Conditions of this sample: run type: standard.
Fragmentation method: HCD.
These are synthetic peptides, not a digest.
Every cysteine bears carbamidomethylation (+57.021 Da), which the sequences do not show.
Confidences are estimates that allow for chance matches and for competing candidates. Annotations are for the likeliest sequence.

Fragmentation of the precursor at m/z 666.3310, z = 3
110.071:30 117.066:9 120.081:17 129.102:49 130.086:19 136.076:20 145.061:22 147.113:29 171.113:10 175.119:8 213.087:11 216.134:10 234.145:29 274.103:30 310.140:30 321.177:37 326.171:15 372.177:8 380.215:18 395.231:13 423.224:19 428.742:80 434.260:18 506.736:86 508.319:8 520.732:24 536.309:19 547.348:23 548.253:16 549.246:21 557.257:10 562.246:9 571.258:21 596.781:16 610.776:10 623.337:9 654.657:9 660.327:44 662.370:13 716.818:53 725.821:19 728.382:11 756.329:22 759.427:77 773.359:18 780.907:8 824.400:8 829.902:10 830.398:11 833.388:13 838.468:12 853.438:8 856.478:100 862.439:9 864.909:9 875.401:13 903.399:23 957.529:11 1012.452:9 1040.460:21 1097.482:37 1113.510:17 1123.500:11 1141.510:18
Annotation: imm. H (110.071) | a2 (117.066) | imm. F (120.081) | y1-H2O (129.102) | y1-NH3 (130.086) | imm. Y (136.076) | b2 (145.061) | y1 (147.113) | internal PD (213.087) | y2-H2O (216.134) | y2 (234.145) | b3 (274.103) | internal PPD (310.140) | y3 (321.177) | internal PDI (326.171) | y7 2+ (380.215) | internal PPDI (423.224) | y8 2+ (428.742) | y4 (434.260) | b8 2+ (520.732) | internal PPDIL (536.309) | y5 (547.348) | b9-H2O 2+ (562.246) | b9 2+ (571.258) | b10-H2O 2+ (610.776) | internal PPDILS (623.337) | parent-H2O 3+ (660.327) | y6 (662.370) | b12-H2O 2+ (716.818) | b12 2+ (725.821) | b6 (756.329) | y7 (759.427) | b13-H2O 2+ (773.359) | y13 2+ (780.907) | b14-H2O 2+ (829.902) | b14-NH3 2+ (830.398) | y8-H2O (838.468) | y14-H2O 2+ (853.438) | y8 (856.478) | y14 2+ (862.439) | a7 (875.401) | b7 (903.399) | y9 (957.529) | b8 (1040.460) | a9 (1113.510) | b9-H2O (1123.500) | b9 (1141.510)
Putative peptide: SGEYYRFHTPPDILSSK, high
Modifications: none; Precursor error: +1.1 ppm; Matched intensity: 79%; Cleavages seen: 14 of 16; Neutral mass: 1995.971 Da; Stretches of unproven order: S1-G2, Y5-R6